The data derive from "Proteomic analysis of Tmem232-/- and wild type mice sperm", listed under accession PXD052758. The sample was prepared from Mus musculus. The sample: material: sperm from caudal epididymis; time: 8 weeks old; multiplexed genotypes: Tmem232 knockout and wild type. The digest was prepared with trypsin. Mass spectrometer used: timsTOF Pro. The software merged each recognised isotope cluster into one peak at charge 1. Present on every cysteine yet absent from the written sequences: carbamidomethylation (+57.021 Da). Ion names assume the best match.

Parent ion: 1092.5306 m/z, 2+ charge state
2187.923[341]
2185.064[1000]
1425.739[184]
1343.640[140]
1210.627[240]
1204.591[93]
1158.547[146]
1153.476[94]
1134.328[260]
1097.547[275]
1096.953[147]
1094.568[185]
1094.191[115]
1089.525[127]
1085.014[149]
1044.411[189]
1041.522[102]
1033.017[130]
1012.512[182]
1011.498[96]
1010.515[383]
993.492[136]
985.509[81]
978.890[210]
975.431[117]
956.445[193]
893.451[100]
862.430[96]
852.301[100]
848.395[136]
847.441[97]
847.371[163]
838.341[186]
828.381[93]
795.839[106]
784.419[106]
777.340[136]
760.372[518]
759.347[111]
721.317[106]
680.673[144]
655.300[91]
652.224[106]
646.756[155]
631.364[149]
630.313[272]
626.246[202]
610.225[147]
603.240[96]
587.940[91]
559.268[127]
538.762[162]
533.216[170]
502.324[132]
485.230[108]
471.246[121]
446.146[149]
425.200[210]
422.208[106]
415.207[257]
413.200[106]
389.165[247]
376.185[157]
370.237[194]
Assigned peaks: 502.324 -> y4+ | 631.364 -> y5+ | 1010.515 -> y8+ | 1097.547 -> y9+ | 1210.627 -> y10+ | 1425.739 -> y12+ | 630.313 -> b6+ | 759.347 -> b7+ | 993.492 -> y8-NH3+ | 828.381 -> b8-H2O+ | 956.445 -> b9-H2O+
Possible peptides:
* AEITSQESQISSYEEELLK (prob. 90%)
Mods: none | Chemical formula: C93H150N22O38 | Theoretical neutral mass: 2183.0481 Da | Error: -0.7 ppm | Share of listed intensity explained: 20% | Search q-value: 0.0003 | Protein's organism: Mus musculus